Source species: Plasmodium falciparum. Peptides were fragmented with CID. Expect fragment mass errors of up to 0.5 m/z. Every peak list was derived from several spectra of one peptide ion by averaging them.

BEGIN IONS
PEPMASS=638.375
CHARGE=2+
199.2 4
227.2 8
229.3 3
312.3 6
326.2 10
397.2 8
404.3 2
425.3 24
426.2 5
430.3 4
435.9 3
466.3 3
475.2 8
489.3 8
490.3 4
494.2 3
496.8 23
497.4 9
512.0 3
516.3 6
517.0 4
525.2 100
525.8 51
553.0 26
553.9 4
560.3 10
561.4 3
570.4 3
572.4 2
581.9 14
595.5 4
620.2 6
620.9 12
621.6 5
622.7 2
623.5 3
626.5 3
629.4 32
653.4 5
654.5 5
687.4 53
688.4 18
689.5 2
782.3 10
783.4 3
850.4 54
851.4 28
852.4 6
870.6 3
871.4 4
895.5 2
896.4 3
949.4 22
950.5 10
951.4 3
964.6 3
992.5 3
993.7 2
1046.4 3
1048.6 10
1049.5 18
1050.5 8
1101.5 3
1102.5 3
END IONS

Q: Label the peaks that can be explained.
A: 312.3 = y2 | 425.3 = y3 | 653.4 = y5 | 782.3 = y6 | 895.5 = y7 | 992.5 = y8 | 496.8 = y8 2+ | 1049.5 = y9 | 525.2 = y9 2+ | 581.9 = y10 2+ | 227.2 = b2 | 494.2 = b5 | 623.5 = b6 | 964.6 = b9 | 1101.5 = b10 | 199.2 = a2 | 629.4 = p-H2O 2+ | 426.2 = y3 isotope | 783.4 = y6 isotope | 993.7 = y8 isotope | 1050.5 = y9 isotope

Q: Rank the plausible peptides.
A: LLGPIEDILHR
Confidence: 0.99

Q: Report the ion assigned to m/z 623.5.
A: The annotation at m/z 623.5 is b6, which stands for the first 6 residues (LLGPIE), charge 1+.

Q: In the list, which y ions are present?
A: y2, y3, y5, y6, y7, y8, y9 and y10.

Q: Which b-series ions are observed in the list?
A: b2, b5, b6, b9 and b10.